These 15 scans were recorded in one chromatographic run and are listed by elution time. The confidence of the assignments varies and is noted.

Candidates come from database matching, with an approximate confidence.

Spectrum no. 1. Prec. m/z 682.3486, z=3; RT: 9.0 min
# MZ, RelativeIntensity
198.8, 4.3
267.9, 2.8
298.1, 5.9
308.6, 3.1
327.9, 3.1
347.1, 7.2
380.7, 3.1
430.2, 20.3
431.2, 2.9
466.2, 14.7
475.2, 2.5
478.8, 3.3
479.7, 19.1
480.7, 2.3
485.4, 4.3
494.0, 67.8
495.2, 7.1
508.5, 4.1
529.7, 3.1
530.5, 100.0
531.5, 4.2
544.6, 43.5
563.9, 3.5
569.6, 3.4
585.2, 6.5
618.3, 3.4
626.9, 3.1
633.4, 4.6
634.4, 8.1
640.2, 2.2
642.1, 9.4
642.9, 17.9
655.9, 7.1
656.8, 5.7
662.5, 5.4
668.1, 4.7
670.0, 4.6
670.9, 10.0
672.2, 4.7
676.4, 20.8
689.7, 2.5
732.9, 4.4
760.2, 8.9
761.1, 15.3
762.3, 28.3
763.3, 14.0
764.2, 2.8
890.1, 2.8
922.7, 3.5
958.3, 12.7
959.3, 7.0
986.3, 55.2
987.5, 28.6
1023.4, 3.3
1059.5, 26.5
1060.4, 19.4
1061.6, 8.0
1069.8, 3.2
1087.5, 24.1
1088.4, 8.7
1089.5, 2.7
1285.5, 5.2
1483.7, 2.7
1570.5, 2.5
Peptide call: [+229.1629]-TSTDQPVTPEPTSQATR (prob. 99%)
Theoretical neutral mass: 2044.0276 Da; Error: -1.8 ppm; Species: Homo sapiens; Observed mass: 2044.024 Da
Peak labels:
y3 347.1
y7^2 380.7
b6^2 430.2
y4 475.2
b7^2 479.7
y9^2 494.0
b8^2 530.5
y10^2 544.6
b4 or b10-18^2 634.4
y12^2 642.1
precursor-18^3 676.4
y7 760.2
b5 762.3
b5+i 763.3
b7 958.3
b7+i 959.3
y9 986.3
y9+i 987.5
b8 1059.5
b8+i 1060.4
y10 1087.5
y10+i 1088.4
b10 1285.5
b12 1483.7
b13 1570.5

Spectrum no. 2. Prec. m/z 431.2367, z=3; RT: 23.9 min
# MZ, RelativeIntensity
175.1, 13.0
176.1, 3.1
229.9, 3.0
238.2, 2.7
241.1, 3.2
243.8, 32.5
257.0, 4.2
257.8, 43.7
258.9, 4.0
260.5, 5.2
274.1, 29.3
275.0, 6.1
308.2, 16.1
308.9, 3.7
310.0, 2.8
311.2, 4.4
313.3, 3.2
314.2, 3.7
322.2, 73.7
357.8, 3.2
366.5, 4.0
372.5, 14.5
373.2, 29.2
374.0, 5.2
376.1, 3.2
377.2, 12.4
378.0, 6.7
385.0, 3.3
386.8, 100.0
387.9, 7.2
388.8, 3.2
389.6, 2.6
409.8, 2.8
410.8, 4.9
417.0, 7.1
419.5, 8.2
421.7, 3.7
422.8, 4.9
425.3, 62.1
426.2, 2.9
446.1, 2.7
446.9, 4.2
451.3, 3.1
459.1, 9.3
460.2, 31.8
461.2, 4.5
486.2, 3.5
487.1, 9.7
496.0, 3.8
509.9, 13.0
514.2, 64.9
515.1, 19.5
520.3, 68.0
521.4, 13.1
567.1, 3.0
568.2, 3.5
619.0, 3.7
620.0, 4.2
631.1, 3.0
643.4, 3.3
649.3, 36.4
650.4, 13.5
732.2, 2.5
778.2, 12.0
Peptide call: [+229.1629]-FHEEFVVR (prob. 99%)
Theoretical neutral mass: 1290.6924 Da; Error: -3.2 ppm; Species: Homo sapiens; Observed mass: 1290.688 Da
Peak labels:
y1 175.1
b2^2 257.8
y2 274.1
b3^2 322.2
y3 373.2
y3+i 374.0
b1 377.2
b4^2 386.8
precursor-18^3 425.3
b5^2 460.2
b6^2 509.9
b2 514.2
b2+i 515.1
y4 520.3
y4+i 521.4
b3 643.4
y5 649.3
y5+i 650.4
y6 778.2

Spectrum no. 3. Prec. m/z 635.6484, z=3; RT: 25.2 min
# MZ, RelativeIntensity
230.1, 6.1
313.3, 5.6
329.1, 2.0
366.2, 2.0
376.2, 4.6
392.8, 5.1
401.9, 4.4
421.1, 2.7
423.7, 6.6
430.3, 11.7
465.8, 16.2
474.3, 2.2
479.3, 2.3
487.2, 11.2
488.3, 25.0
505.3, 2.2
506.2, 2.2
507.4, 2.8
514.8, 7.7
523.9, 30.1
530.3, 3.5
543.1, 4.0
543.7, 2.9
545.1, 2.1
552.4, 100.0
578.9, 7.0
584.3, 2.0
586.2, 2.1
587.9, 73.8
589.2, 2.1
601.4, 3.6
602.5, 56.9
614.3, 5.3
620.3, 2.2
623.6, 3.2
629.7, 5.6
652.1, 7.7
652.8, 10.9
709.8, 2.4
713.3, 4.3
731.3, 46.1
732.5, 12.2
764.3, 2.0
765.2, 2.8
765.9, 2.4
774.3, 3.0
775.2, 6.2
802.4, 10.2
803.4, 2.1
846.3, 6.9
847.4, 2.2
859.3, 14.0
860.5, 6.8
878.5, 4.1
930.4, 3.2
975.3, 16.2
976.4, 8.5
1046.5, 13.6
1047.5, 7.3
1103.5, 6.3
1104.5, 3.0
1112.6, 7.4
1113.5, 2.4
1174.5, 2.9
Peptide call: unknown
Observed mass: 1903.923 Da

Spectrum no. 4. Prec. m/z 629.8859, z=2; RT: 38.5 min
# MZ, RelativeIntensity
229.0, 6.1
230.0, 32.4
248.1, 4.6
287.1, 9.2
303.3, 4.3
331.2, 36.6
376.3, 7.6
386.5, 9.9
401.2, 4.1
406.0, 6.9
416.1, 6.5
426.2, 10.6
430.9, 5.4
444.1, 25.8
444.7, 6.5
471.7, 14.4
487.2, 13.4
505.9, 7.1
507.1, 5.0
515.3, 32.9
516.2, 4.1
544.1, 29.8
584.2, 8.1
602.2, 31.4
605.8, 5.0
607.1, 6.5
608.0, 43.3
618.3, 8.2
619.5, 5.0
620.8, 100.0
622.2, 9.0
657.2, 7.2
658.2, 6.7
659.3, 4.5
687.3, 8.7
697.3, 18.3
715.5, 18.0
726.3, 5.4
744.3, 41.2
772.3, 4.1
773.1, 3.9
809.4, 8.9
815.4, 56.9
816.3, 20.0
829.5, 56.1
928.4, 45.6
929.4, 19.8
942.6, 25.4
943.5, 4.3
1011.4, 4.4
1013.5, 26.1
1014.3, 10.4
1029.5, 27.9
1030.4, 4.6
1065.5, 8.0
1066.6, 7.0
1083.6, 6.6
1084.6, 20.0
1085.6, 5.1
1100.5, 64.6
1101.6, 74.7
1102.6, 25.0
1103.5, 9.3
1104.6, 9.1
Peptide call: [+229.1629]-TLASIGGLAAR (prob. 99%)
Theoretical neutral mass: 1257.7608 Da; Error: -2.8 ppm; Species: Homo sapiens; Observed mass: 1257.757 Da
Peak labels:
y2-17 229.0
b1 331.2
b2-18 426.2
b2 444.1
y5 or a3 487.2
b3 515.3
b3+i 516.2
y6 544.1
b4-18 584.2
b4 602.2
precursor-18^2 620.8
y7 657.2
b5-18 697.3
b5 715.5
y8-18 726.3
y8 744.3
b6 772.3
y9 815.4
y9+i 816.3
b7 829.5
y10 928.4
y10+i 929.4
b8 942.6
b8+i 943.5
b9 1013.5
b9+i 1014.3
b10 1084.6
b10+i 1085.6

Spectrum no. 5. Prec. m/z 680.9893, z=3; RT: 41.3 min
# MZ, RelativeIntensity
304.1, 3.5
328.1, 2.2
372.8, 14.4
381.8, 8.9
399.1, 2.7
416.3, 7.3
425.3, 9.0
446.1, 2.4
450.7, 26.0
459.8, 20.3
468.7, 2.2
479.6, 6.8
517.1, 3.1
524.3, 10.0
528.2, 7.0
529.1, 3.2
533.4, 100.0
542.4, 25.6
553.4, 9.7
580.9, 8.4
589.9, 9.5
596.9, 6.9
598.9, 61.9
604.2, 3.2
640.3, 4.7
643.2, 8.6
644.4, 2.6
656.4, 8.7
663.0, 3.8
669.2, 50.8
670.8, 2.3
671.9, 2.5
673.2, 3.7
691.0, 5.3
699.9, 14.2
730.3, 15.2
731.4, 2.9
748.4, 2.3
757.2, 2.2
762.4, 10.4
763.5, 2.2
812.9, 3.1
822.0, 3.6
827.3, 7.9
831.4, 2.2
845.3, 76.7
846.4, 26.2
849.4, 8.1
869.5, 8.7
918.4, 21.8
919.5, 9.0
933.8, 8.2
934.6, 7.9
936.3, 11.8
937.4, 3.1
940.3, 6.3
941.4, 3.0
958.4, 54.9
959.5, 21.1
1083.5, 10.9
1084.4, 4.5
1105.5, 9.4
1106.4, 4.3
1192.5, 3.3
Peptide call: [+229.1629]-TDASSASSFLDSDE[-18.0106]LER (prob. 40%); else [+229.1629]-TDASSASSFLDSD[-18.0106]ELER (prob. 35%); else [+229.1629]-TDASSASSFLDS[-18.0106]DELER (prob. 5%); else none of these (prob. 20%)
Species: Homo sapiens; Observed mass: 2039.946 Da
Peak labels (best match):
y2 304.1
b6^2 381.8
y3-18 399.1
b7^2 425.3
b2 446.1
b8-18^2 459.8
b8^2 468.7
y8^2 479.6
b3 517.1
y4 528.2
y4+i 529.1
b9-18^2 533.4
b9^2 542.4
y9^2 553.4
b10-18^2 589.9
y10^2 596.9
b10^2 598.9
b4 604.2
y11^2 640.3
y5 643.2
b11^2 656.4
b12^2 699.9
y6 730.3
y6+i 731.4
b13-18^2 748.4
b13^2 757.2
b6 762.4
b6+i 763.5
b14^2 812.9
y7-18 827.3
b7-18 831.4
y7 845.3
y7+i 846.4
b7 849.4
b15^2 869.5
b8-18 918.4
b8-18+i 919.5
b16^2 933.8
b8 936.3
b8+i 937.4
y8-18 940.3
y8 958.4
y8+i 959.5
b9 1083.5
b9+i 1084.4
y9 1105.5
y9+i 1106.4
y10 1192.5

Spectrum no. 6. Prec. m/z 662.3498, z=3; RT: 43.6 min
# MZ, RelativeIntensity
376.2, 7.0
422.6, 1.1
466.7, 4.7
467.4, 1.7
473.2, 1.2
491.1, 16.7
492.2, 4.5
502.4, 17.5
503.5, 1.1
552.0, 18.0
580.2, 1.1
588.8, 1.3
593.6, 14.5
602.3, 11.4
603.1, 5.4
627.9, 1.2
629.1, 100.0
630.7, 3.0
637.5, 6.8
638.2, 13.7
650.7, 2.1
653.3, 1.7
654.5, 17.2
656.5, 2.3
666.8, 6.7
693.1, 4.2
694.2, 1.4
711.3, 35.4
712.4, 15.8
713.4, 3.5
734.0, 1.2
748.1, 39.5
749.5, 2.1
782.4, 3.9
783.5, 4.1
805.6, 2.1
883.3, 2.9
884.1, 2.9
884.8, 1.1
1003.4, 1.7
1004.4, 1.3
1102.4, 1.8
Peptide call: [+229.1629]-N[+0.9840]GNPTFAAVTAGYDK[+229.1629] (prob. 75%); else [+229.1629]-NGN[+0.9840]PTFAAVTAGYDK[+229.1629] (prob. 10%); else none of these (prob. 15%)
Species: Homo sapiens; Observed mass: 1984.028 Da
Peak labels (best match):
y1 376.2
b7^2 466.7
y2 491.1
y2+i 492.2
b8^2 502.4
b9^2 552.0
b10-18^2 593.6
b10^2 602.3
b11-18^2 629.1
b11^2 638.2
y3 654.5
precursor-18^3 656.5
y4 711.3
y4+i 712.4
b13^2 748.1
y5 782.4
y13-18^2 783.5
b14^2 805.6
y6 883.3

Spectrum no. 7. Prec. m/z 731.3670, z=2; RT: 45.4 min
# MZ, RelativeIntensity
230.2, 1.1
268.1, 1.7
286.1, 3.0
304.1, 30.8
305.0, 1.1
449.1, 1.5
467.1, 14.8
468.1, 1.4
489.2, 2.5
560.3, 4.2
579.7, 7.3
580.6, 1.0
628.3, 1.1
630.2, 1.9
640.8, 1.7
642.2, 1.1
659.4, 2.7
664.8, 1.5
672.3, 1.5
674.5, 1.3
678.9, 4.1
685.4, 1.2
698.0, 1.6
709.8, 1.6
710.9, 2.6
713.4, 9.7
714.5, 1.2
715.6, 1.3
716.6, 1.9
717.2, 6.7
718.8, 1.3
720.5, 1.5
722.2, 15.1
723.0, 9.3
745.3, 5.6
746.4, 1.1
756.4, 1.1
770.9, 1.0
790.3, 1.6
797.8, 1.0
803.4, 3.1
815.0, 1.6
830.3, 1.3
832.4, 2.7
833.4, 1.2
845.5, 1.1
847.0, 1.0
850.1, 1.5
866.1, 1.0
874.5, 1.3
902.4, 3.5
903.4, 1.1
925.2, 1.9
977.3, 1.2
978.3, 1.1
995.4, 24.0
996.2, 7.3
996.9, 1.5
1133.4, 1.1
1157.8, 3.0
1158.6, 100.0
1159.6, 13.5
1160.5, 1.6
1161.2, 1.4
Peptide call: [+229.1629]-SSLDLSYYPTS (prob. 99%)
Theoretical neutral mass: 1460.7238 Da; Error: -3.0 ppm; Species: Homo sapiens; Observed mass: 1460.719 Da
Peak labels:
y3-18 286.1
y3 304.1
y4 467.1
y4+i 468.1
a3 489.2
y6 717.2
precursor-18^2 722.2
b5 745.3
b5+i 746.4
b6 832.4
b6+i 833.4
b7 995.4
b7+i 996.2
b8 1158.6
b8+i 1159.6

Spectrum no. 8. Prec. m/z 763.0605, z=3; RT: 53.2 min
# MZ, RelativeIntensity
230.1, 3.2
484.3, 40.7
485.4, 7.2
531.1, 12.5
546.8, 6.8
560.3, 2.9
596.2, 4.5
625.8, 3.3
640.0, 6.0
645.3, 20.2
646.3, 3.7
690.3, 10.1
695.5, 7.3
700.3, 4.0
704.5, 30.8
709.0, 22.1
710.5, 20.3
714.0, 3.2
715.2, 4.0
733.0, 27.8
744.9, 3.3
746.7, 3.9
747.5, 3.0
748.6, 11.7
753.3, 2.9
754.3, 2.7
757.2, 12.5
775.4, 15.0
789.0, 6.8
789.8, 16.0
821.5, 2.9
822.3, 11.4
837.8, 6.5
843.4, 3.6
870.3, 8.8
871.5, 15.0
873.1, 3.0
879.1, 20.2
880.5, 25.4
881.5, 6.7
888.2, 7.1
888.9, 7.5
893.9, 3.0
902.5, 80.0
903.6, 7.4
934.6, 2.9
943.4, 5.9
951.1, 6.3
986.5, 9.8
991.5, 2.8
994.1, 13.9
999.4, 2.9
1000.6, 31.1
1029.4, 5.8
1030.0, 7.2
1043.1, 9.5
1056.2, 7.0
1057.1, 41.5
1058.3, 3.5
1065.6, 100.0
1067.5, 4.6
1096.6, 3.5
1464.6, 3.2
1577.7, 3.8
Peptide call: [+229.1629]-ATENPEQVASEGLPEPVLR, carrying a sodium ion in place of a proton (+21.982 Da) at an undetermined site (prob. 90%)
Species: Homo sapiens; Observed mass: 2286.160 Da
Peak labels:
y4 484.3
y4+i 485.4
b3 531.1
y5-17 596.2
b4 645.3
b4+i 646.3
b11-18^2 695.5
b11^2 704.5
y13^2 709.0
y6 710.5
b12^2 733.0
precursor-18^3 757.2
b13^2 789.8
y15^2 822.3
y16-18^2 or y16-17^2 870.3
b6 871.5
y16^2 879.1
y8 880.5
y8+i 881.5
b15^2 902.5
y17^2 943.4
b16^2 951.1
b17-18^2 991.5
y18^2 994.1
b7 999.4
b17^2 1000.6
b18^2 1057.1
b12 1464.6
b13 1577.7

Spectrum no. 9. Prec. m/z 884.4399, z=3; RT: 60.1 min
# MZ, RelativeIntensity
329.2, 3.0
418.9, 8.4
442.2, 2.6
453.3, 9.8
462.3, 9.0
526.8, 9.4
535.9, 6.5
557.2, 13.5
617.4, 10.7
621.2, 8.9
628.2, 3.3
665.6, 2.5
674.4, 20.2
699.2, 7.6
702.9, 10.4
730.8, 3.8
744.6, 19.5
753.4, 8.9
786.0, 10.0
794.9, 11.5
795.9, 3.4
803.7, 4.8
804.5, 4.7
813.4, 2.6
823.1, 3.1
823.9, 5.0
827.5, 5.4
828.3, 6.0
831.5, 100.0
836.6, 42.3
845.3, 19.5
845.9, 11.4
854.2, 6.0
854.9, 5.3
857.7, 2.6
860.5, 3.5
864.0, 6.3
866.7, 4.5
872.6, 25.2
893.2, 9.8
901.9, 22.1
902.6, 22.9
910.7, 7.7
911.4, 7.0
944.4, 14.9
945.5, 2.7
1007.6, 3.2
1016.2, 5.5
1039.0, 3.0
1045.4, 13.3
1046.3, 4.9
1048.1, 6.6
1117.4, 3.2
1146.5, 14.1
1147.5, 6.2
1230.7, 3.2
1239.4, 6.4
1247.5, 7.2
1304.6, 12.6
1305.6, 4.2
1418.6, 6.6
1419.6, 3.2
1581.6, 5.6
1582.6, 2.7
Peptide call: [+229.1629]-VIN[+0.9840]AAHSFYNGTTTLPISDEDR (prob. 98%)
Theoretical neutral mass: 2650.3078 Da; Error: -3.7 ppm; Species: Homo sapiens; Observed mass: 2650.298 Da
Peak labels:
b1 329.2
b6^2 418.9
b2 442.2
b7-18^2 453.3
b7^2 462.3
b8^2 535.9
b3 557.2
b9^2 617.4
y5 621.2
b4 628.2
b10^2 674.4
b11^2 702.9
b12-18^2 744.6
b12^2 753.4
b13-18^2 794.9
y7-18 813.4
y7 831.5
b6 836.6
b14-18^2 845.3
b15-18^2 901.9
y8 944.4
y8+i 945.5
b17^2 1016.2
y19-18^2 1039.0
y9 1045.4
y9+i 1046.3
y19^2 1048.1
b19^2 1117.4
y10 1146.5
y10+i 1147.5
b21^2 1239.4
y11 1247.5
y12 1304.6
y12+i 1305.6
y13 1418.6
y13+i 1419.6
y14 1581.6
y14+i 1582.6

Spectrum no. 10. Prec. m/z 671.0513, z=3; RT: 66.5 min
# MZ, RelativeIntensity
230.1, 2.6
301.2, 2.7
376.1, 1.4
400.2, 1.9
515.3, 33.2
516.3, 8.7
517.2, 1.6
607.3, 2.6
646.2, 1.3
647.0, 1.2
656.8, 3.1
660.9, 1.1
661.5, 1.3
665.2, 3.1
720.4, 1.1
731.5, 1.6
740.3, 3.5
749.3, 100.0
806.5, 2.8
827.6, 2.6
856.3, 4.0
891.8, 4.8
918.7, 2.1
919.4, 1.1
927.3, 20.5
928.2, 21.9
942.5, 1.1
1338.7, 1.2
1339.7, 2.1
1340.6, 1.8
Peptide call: no reliable match
Observed mass: 2010.132 Da

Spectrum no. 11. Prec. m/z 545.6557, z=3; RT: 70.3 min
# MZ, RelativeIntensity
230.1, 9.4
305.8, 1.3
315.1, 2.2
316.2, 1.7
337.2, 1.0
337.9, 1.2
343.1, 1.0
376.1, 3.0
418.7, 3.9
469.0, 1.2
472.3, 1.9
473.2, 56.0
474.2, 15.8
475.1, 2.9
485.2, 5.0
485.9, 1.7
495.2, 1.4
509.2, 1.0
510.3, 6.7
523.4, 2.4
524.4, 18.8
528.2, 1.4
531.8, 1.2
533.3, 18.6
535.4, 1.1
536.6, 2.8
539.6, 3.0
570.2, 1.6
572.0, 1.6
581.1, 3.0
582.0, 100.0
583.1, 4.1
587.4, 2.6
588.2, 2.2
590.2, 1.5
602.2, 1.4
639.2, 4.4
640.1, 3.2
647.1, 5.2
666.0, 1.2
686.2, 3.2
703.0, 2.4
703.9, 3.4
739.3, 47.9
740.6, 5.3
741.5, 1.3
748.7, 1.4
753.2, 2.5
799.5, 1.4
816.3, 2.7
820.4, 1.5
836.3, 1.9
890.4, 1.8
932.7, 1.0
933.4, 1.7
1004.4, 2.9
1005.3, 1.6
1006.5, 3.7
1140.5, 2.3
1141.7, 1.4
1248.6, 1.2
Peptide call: [+229.1629]-IIMVLPEDPK[+229.1629] + a sodium ion in place of a proton (+21.982 Da) (site open) (prob. 90%)
Species: Homo sapiens; Observed mass: 1633.945 Da
Peak labels:
a1 315.1
y1 376.1
y5^2 418.7
y2 473.2
y2+i 474.2
b7^2 524.4
precursor-18^3 539.6
b8^2 582.0
b3 587.4
y9^2 647.1
b4 686.2
y4 739.3

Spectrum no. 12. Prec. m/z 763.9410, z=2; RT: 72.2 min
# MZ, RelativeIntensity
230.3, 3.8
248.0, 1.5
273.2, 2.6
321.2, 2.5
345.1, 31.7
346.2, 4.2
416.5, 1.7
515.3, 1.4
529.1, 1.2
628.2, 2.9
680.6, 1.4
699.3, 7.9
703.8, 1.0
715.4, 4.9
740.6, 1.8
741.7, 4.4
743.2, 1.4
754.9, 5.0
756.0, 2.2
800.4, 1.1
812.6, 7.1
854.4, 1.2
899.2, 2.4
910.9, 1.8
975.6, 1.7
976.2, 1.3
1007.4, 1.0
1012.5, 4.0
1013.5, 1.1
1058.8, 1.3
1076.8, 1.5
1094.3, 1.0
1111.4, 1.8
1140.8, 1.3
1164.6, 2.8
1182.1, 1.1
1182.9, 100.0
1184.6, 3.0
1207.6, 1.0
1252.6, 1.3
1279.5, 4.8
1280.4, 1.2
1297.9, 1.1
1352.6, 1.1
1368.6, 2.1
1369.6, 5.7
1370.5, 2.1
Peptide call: [+229.1629]-N[+0.9840]AVLAIYTIYR (prob. 99%)
Theoretical neutral mass: 1525.8707 Da; Error: -2.1 ppm; Species: Homo sapiens; Observed mass: 1525.867 Da
Peak labels:
y2-17 321.2
b1 345.1
b4 628.2
b5 699.3
y5 715.4
precursor-18^2 754.9
b6 812.6
y8 1012.5
y8+i 1013.5
y10-18 1164.6
y10 1182.9

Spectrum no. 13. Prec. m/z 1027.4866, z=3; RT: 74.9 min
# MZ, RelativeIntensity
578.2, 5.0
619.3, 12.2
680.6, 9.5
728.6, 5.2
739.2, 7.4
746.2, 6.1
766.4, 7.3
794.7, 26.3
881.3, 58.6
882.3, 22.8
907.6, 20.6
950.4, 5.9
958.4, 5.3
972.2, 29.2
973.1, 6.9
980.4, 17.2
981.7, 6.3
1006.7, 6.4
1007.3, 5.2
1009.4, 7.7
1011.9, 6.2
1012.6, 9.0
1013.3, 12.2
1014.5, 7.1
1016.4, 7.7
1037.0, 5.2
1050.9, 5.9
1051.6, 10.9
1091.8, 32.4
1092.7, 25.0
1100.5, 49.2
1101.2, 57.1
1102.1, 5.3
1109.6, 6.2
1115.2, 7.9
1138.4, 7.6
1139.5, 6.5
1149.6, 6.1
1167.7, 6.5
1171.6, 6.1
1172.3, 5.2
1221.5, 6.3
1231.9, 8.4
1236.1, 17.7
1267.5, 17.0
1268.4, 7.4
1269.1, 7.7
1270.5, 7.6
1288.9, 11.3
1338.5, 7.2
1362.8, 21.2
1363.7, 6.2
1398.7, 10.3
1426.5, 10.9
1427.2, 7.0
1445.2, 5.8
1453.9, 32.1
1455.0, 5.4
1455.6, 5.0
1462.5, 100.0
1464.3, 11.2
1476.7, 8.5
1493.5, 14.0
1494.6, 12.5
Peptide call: no confident match
Observed mass: 3079.438 Da

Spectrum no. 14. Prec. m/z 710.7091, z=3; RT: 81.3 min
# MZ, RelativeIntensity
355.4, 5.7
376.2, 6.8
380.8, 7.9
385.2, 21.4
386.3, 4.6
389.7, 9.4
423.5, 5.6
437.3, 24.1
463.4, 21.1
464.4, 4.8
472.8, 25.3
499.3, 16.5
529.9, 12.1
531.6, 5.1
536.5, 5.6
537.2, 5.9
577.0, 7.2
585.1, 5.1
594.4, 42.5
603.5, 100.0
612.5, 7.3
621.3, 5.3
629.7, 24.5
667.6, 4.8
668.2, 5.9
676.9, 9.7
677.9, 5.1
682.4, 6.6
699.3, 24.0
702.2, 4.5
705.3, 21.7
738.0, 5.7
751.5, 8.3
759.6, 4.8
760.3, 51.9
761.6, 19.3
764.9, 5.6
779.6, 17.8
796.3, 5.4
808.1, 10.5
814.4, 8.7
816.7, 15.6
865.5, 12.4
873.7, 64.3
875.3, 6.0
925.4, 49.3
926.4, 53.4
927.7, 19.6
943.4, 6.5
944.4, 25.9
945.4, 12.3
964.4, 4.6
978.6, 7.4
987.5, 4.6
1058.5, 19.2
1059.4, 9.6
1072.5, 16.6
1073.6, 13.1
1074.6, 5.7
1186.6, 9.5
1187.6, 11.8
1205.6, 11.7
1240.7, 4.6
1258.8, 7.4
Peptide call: [+229.1629]-ATENDIANFFS[-18.0106]PLNPIR (prob. 85%); else none of these (prob. 15%)
Theoretical neutral mass: 2129.1108 Da; Error: -2.5 ppm; Species: Homo sapiens; Observed mass: 2129.105 Da
Peak labels:
y6^2 355.4
y3 385.2
y3+i 386.3
y7^2 389.7
b6^2 437.3
y8^2 463.4
b7^2 472.8
y4 499.3
b8^2 529.9
b9^2 603.5
y11^2 629.7
b10^2 or y12-18^2 676.9
b5 760.3
b13^2 816.7
b14^2 873.7
y8 925.4
b7-18 926.4
b7 944.4
b7+i 945.4
b16^2 978.6
b8 1058.5
b8+i 1059.4
y9 1072.5
y9+i 1073.6
y10 1186.6
b9-18 1187.6
b9 1205.6
y11-17 1240.7

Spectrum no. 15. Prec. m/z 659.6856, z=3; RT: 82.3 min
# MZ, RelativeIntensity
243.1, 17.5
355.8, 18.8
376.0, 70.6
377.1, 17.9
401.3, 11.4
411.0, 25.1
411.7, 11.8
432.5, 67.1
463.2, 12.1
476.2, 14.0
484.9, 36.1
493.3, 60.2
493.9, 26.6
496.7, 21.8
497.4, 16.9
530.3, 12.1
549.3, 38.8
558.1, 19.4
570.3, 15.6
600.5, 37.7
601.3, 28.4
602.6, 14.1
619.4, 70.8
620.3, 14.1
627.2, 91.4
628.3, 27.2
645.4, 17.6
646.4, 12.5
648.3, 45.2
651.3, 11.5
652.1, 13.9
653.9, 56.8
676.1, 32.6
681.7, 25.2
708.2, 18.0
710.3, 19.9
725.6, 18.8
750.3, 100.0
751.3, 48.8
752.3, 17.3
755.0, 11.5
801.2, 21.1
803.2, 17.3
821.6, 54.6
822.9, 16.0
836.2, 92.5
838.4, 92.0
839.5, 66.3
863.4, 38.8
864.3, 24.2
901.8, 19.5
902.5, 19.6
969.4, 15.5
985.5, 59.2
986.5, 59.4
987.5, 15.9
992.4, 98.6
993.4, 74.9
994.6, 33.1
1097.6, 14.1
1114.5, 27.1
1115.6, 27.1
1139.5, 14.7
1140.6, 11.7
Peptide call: [+229.1629]-FQNMLEFQT[-18.0106]PELLR (prob. 90%)
Theoretical neutral mass: 1976.0393 Da; Error: -2.2 ppm; Species: Homo sapiens; Observed mass: 1976.035 Da
Peak labels:
y6^2 355.8
y3 401.3
y8^2 493.3
y4 530.3
y9^2 558.1
b7^2 570.3
b3 619.4
b3+i 620.3
y5 627.2
y5+i 628.3
precursor-18^3 653.9
b9^2 676.1
y6 710.3
b4 750.3
b4+i 751.3
y13^2 801.2
y7 838.4
b5 863.4
b5+i 864.3
b13^2 901.8
y8 985.5
b6 992.4
b6+i 993.4
y9 1114.5
b7 1139.5
b7+i 1140.6

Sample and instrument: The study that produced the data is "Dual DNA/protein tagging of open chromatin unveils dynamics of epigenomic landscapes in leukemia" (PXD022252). Sample organism: Homo sapiens. Sample conditions: material: nuclear lysate; extract: streptavidin enrichment of biotin-tagged chromatin proteins. Enzyme used for proteolysis: trypsin. Spectra from LTQ Orbitrap, fragmentation method CID. Fragment tolerance: 0.5 m/z.